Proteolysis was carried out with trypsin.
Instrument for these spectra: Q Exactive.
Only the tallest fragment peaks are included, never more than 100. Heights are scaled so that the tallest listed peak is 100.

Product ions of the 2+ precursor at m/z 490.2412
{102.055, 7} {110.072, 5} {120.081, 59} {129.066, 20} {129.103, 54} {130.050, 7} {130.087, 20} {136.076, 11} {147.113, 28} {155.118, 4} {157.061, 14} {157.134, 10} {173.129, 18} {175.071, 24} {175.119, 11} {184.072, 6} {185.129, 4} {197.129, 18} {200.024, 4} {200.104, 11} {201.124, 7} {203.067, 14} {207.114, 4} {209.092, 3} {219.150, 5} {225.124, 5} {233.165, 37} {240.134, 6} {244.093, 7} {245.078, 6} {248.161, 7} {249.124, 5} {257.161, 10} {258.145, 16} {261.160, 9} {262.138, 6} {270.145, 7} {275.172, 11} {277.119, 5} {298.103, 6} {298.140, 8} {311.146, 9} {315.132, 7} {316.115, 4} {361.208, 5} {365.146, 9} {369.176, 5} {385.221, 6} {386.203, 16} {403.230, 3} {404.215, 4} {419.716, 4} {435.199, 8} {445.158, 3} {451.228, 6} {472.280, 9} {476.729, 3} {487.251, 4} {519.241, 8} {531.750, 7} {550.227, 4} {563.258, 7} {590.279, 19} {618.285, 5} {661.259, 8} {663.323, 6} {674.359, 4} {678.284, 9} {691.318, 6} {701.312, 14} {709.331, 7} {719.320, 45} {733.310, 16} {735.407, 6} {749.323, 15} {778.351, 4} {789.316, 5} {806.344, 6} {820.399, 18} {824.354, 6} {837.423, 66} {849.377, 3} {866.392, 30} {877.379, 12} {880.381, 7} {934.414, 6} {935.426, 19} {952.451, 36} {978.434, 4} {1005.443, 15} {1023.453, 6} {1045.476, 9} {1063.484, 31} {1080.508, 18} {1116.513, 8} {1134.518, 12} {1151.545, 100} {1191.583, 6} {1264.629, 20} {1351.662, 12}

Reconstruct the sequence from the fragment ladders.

With m/z 490.2412 and charge 2+, the precursor has a neutral mass of 978.468 Da.

y-ion series, C-terminus onward, starting at 19.018 (water plus a proton):
y1 147.113: +128.095 = K
y2 275.172: +128.059 = Q
y3 404.215: +129.043 = E
y4 519.241: +115.026 = D
y5 590.279: +71.038 = A
y6 719.320: +129.041 = E
y7 866.392: +147.072 = F
From the last y ion up to MH+: 113.08 = L/I

For the matched peptide, LFEADEQK, the calculated mass is 978.466 Da. Note that the steps do not separate L from I.

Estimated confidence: confident, 99%
Labelled peaks:
- y_1, 147.113
- y_2, 275.172
- y_3, 404.215
- y_4, 519.241
- y_5, 590.279
- y_6, 719.320
- y_7, 866.392
- b_2, 261.160
- y_1-H2O, 129.103
- y_1-NH3, 130.087
- y_2-H2O, 257.161
- y_2-NH3, 258.145
- y_3-H2O, 386.203
- y_6-H2O, 701.312
- a_2, 233.165
- int. EAD-H2O, 298.103
- int. EAD, 316.115
- int. EADE, 445.158
- E immonium, 102.055
- F immonium, 120.081